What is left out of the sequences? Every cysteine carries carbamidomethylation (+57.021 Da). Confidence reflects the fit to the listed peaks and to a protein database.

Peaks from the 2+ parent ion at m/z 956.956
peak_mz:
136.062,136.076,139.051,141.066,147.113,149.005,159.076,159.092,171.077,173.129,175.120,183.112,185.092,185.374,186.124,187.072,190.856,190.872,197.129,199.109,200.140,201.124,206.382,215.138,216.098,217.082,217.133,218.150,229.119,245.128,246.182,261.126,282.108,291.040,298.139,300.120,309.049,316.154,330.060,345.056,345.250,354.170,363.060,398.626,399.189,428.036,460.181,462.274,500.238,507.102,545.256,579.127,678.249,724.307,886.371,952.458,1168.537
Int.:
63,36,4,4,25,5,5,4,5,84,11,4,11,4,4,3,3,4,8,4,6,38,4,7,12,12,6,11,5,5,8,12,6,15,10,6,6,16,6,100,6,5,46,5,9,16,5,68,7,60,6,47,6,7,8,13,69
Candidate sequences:
1. TVDTTNISETDFDEVVK (90%)
Mods: none; Calculated mass: 1911.8949 Da; Intensity explained: 30%; Bonds covered: 7 of 16; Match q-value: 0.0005; Order not fixed by the main ion series: T1-V2, T4-I7, S8-E9, T10-E14
Annotated peaks:
mz,ion
147.113,y1 +K
246.182,y2 +V
345.250,y3 +V
952.458,y8
1168.537,y10 +SE
201.124,b2 +TV
316.154,b3 +D
183.112,b2-H2O
298.139,b3-H2O
399.189,b4-H2O
500.238,b5-H2O
173.129,a2

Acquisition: The sample: organism: Bacillus sp. Proteins were digested with trypsin.